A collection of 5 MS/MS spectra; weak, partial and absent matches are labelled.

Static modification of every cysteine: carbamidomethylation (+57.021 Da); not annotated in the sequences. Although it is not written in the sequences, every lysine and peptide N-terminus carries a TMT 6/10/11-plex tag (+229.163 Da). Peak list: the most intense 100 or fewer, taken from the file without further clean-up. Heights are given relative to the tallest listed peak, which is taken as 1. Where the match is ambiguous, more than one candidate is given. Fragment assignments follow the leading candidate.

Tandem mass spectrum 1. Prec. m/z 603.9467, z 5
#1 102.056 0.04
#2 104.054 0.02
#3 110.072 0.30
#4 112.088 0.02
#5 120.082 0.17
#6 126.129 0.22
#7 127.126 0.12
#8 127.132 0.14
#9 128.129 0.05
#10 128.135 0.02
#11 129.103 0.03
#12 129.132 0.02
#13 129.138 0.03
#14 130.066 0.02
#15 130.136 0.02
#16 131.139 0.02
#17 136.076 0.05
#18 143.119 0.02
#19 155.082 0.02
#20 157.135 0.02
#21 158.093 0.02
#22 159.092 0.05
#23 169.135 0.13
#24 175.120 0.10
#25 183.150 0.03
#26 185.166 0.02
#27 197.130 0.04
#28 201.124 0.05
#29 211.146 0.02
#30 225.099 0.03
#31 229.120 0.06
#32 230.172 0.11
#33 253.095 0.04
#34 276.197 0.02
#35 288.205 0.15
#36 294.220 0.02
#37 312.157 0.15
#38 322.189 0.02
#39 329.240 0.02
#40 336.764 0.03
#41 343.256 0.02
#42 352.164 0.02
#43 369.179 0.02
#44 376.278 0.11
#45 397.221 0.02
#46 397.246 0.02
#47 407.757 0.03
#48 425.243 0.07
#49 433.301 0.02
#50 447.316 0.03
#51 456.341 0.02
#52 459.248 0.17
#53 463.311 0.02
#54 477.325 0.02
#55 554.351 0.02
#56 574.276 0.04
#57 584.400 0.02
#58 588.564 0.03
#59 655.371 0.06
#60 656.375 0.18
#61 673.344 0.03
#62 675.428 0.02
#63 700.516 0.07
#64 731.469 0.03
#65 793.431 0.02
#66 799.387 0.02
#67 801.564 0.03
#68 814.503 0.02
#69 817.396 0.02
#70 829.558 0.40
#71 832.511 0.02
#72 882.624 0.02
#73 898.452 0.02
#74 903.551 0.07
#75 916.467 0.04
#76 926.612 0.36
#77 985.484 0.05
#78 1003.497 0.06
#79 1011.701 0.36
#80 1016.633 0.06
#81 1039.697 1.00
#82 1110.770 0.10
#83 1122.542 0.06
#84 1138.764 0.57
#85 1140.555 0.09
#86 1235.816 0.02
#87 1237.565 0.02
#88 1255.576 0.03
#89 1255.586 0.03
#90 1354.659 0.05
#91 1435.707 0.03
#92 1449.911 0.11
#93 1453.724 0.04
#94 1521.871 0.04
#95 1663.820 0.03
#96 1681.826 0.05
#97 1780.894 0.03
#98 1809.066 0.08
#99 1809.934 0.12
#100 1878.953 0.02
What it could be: no reliable match
Observed mass: 3014.697 Da

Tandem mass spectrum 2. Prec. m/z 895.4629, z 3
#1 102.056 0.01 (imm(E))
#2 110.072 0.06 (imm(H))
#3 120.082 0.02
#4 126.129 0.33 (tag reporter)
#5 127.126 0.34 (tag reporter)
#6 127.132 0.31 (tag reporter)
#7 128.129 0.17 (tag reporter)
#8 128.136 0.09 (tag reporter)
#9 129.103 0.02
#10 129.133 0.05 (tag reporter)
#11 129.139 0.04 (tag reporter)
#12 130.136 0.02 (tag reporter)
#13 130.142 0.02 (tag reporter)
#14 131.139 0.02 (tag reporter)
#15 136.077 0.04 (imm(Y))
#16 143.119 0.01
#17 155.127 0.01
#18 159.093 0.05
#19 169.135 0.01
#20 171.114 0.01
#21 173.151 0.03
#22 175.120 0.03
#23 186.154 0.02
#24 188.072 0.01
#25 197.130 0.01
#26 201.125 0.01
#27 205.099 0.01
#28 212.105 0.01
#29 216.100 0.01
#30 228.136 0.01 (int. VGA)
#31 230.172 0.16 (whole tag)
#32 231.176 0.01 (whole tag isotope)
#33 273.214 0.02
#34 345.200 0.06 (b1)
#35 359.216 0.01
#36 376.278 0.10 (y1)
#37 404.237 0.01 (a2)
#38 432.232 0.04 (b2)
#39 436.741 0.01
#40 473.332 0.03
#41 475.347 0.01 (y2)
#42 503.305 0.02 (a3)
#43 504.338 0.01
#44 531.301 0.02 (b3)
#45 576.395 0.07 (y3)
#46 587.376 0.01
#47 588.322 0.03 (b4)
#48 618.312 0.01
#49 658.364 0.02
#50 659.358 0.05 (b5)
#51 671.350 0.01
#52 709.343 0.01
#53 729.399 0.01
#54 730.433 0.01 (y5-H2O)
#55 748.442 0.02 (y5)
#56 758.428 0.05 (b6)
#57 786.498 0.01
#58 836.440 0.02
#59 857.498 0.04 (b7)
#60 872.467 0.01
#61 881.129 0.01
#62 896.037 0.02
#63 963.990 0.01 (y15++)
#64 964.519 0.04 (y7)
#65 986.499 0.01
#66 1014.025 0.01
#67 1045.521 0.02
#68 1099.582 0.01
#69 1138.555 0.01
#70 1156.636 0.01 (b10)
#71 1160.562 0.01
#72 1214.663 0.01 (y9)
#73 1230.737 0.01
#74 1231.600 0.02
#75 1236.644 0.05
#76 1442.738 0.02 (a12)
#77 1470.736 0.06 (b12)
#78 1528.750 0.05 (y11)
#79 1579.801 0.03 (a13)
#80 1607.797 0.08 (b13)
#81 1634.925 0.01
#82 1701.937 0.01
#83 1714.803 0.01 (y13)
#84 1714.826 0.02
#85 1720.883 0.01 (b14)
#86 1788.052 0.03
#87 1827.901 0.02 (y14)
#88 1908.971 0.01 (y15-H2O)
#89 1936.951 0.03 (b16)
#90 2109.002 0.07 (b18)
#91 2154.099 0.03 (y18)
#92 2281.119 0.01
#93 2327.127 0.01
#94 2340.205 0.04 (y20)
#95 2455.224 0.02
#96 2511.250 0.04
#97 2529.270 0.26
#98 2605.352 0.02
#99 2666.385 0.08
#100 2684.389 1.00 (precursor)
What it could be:
1) DSVGAVVLGEYEHISEGDTVK plus a sodium ion in place of a proton (+21.982 Da), site not determined (confidence 0.90)
Observed mass: 2683.367 Da

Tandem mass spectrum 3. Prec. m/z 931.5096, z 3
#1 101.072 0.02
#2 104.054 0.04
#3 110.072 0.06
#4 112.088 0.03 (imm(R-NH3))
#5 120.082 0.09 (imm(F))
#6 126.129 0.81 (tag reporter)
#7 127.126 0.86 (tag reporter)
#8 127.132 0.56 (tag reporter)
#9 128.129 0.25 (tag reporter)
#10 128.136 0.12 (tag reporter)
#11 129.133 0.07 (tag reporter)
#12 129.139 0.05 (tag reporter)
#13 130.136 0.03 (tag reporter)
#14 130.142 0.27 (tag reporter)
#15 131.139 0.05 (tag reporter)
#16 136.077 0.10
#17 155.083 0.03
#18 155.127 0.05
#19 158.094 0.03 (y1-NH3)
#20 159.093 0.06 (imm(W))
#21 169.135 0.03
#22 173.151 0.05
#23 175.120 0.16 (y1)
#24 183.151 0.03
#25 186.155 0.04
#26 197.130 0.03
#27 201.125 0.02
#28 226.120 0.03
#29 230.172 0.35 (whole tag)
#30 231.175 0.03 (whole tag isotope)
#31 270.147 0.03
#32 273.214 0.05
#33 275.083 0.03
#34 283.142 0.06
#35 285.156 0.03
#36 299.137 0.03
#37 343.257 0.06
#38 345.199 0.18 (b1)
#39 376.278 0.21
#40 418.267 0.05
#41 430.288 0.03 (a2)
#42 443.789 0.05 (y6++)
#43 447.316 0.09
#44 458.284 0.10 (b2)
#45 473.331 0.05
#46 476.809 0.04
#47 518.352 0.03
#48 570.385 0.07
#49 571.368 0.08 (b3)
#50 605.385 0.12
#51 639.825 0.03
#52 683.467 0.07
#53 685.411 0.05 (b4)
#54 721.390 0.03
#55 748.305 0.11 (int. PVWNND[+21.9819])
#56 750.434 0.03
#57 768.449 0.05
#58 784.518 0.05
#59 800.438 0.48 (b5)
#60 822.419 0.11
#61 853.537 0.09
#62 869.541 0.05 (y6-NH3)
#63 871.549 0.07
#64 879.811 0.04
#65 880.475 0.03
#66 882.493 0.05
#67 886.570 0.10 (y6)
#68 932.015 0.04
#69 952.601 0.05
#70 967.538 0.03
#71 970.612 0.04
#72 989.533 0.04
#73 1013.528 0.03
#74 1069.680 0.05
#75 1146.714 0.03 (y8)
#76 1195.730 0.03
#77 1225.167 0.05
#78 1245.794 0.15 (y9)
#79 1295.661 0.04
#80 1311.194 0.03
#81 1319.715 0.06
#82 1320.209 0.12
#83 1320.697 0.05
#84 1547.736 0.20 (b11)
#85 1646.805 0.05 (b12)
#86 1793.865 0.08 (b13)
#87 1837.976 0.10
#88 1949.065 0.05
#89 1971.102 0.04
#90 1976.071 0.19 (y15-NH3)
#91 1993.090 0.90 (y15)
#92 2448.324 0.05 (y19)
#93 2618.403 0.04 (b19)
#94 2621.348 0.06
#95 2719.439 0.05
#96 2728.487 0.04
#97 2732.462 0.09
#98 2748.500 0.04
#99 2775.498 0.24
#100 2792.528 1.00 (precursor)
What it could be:
1) DLINDPVWNNDVFLPTVGKR + a sodium ion in place of a proton (+21.982 Da) (site open) (confidence 0.90)
Observed mass: 2791.507 Da

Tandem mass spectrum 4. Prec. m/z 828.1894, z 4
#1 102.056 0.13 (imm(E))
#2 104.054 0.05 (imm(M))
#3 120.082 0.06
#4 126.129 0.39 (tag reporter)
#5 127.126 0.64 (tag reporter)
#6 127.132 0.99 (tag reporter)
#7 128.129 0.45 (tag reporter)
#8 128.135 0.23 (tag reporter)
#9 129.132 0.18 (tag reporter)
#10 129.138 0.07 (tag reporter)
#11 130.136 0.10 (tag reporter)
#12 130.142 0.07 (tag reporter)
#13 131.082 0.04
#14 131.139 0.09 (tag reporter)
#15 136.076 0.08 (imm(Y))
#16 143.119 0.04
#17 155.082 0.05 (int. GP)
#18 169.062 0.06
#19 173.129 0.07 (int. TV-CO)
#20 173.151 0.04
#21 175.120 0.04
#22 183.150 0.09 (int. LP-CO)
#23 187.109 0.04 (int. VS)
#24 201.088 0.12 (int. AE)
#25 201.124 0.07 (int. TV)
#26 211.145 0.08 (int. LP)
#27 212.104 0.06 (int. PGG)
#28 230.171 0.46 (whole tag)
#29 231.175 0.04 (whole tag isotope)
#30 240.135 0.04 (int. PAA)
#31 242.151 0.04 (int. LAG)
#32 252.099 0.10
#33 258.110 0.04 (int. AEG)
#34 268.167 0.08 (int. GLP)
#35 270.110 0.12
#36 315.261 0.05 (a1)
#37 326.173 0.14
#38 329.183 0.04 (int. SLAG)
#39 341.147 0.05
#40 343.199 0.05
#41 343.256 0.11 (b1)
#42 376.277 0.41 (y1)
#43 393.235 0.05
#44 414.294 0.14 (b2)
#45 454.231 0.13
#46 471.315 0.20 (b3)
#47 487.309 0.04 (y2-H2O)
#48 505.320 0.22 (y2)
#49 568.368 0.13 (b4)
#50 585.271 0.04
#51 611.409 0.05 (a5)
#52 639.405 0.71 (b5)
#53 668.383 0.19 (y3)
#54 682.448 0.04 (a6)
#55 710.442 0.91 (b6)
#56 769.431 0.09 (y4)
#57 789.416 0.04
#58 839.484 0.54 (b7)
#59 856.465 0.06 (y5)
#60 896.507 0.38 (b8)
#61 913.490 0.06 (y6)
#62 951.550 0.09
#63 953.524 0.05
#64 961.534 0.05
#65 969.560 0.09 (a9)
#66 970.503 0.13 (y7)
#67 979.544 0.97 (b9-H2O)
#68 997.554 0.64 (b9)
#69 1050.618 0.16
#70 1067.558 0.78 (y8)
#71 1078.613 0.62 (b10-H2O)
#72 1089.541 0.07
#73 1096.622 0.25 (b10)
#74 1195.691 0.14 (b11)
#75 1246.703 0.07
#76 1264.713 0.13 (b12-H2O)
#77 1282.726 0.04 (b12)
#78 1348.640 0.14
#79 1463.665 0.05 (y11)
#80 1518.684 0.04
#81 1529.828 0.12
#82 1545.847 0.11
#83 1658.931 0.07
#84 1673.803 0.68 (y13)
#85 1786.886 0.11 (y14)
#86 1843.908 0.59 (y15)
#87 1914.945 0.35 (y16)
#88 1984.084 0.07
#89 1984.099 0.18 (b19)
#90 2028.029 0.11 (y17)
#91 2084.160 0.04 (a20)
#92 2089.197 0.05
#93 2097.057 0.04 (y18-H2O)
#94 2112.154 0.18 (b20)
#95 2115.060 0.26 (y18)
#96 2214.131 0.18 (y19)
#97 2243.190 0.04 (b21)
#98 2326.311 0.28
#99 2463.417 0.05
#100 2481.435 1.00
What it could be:
1) LAGPAAEGTVVSLAGLPLDQMPGGSTYEK with a sodium ion in place of a proton (+21.982 Da) (unlocalised) (confidence 0.90)
Observed mass: 3308.728 Da

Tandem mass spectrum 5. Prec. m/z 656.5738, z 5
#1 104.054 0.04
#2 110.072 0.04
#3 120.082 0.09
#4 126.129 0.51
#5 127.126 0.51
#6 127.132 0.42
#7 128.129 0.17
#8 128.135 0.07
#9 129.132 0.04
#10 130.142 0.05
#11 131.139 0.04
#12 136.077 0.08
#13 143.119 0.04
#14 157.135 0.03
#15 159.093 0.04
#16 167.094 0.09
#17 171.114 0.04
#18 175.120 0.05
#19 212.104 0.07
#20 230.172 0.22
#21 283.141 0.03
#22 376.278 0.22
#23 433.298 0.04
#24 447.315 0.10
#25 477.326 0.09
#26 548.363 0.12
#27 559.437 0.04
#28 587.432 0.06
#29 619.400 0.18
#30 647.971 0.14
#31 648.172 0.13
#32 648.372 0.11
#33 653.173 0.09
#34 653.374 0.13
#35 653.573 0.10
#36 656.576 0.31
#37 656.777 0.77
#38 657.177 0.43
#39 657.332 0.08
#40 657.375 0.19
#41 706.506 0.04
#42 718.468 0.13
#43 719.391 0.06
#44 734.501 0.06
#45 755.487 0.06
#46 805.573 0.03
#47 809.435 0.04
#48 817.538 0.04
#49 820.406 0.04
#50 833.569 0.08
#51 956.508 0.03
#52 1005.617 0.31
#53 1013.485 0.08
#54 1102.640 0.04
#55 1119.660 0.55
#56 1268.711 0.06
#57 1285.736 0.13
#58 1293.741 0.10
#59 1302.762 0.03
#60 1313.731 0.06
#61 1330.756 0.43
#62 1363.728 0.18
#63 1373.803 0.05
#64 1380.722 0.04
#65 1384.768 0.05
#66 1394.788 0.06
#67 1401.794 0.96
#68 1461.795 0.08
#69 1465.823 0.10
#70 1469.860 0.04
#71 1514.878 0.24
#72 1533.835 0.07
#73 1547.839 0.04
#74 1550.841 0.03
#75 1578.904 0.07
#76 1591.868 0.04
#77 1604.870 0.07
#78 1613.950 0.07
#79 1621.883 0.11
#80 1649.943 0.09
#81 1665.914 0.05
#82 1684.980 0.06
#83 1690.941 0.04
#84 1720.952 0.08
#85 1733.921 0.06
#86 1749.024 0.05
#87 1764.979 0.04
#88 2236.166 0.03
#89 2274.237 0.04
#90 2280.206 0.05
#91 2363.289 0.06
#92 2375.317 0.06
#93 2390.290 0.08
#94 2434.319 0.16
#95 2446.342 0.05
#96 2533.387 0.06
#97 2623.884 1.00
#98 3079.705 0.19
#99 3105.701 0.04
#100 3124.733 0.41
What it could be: unidentified
Observed mass: 3277.833 Da

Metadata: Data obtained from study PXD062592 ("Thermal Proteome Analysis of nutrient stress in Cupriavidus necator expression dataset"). The material is from Cupriavidus necator H16. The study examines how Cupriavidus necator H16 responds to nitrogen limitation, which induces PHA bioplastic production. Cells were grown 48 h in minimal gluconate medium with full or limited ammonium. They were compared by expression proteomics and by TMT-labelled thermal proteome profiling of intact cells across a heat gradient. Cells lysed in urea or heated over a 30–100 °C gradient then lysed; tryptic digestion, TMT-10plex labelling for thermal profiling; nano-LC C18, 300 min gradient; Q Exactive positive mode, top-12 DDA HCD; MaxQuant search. Enzyme used for proteolysis: trypsin. Acquisition was done on Q Exactive. Where isotope peaks gave a fragment's charge, it was converted to its singly charged m/z.